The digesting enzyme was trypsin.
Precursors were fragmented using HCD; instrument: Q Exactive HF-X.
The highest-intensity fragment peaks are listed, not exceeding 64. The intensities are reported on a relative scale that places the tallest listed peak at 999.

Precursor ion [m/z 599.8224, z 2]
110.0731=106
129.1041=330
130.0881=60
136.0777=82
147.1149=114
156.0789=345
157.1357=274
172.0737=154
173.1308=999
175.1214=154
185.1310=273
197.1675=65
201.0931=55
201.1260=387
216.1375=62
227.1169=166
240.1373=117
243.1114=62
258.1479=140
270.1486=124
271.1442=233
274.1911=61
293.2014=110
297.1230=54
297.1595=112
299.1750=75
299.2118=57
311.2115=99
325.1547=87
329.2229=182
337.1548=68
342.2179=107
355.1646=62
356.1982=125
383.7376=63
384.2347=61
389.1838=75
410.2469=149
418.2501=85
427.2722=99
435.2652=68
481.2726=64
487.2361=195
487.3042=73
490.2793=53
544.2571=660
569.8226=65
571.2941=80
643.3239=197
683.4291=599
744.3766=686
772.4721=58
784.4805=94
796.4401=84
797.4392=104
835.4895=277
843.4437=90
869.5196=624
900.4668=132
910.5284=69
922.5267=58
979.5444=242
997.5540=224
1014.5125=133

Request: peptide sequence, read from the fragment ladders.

The 2+ precursor at m/z 599.8224 corresponds to a neutral mass of 1197.630 Da.

We read the y series from the C-terminus, starting from water plus a proton (19.018):
y1 156.0789: +137.0611 = H
y2 227.1169: +71.0380 = A
y4 487.2361: +260.1192 = a gap consistent with L/I + M(+15.99), or P + Y
y5 544.2571: +57.0210 = G
y6 643.3239: +99.0668 = V
y7 744.3766: +101.0527 = T
y8 843.4437: +99.0671 = V
y9 900.4668: +57.0231 = G
y10 1014.5125: +114.0457 = N
Gap from the last y ion to MH+: 184.13 = a gap consistent with A + L/I

Here is the b series, read from the N-terminus and starting from a proton (1.007):
b2 185.1310: +184.1237 = a gap consistent with A + L/I
b3 299.1750: +114.0440 = N
b4 356.1982: +57.0232 = G

Reading, N- to C-terminus: [184.1237]NGVTVG[260.1192]AH (unresolved stretches are given as masses).

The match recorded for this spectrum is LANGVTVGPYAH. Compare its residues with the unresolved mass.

LA accounts for the 184.1237 gap (calc. 184.121).
PY accounts for the 260.1192 gap (calc. 260.116).
Whole peptide: calculated 1197.614 Da, measured 1197.630.

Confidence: 99%
Interpreted peaks:
y7	744.3766
y5	544.2571
y1	156.0789
a2	157.1357
b2	185.1310
int NGV	271.1442
y6	643.3239
y4	487.2361
y2	227.1169
int GVT	258.1479
y10	1014.5125
y9	900.4668
b4	356.1982
int GVT-H2O	240.1373
imm(H)	110.0731
y8	843.4437
imm(Y)	136.0777
int GPYA	389.1838
b3	299.1750
int ANG	243.1114